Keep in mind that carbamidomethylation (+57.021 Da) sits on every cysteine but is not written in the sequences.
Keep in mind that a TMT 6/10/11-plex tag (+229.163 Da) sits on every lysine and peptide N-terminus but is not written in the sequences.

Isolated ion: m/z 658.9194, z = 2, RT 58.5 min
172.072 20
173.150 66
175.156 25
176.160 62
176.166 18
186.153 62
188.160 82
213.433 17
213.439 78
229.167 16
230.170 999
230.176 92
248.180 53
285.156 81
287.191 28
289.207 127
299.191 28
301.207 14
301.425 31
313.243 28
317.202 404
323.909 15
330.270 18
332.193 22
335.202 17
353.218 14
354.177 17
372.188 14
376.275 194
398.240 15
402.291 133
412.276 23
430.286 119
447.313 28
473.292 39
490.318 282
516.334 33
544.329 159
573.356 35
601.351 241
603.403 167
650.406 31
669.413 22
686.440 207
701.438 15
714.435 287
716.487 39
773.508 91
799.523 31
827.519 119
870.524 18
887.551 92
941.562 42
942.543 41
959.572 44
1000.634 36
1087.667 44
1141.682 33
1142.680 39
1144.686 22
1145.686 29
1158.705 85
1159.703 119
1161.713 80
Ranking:
* SINGLINK (prob. 0.99)
Monoisotopic mass: 1315.8229 Da
Precursor error: +1.0 ppm
Bonds covered: 7 of 7
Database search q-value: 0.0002
Residues whose order the peaks leave open: none
Assigned peaks: 230.170 = intact tag | 317.202 = b1 | 714.435 = b5 | 490.318 = y2 | 601.351 = b4 | 686.440 = a5 | 376.275 = y1 | 603.403 = y3 | 544.329 = b3 | 402.291 = a2 | 289.207 = a1 | 430.286 = b2 | 827.519 = b6 | 887.551 = y6 | 773.508 = y5 | 285.156 = internal ING | 941.562 = b7 | 716.487 = y4 | 473.292 = y2-NH3 | 1000.634 = y7 | 573.356 = a4 | 516.334 = a3 | 799.523 = a6 | 650.406 = parent-NH3²⁺ | 412.276 = b2-H2O | 172.072 = internal NG | 870.524 = y6-NH3 | 398.240 = internal INGL

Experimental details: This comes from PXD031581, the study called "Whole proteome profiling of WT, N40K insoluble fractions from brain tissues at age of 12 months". The sample material stems from Mus musculus. The enzyme used for digestion was trypsin. Tandem mass spectra were obtained on Q Exactive HF by means of HCD fragmentation.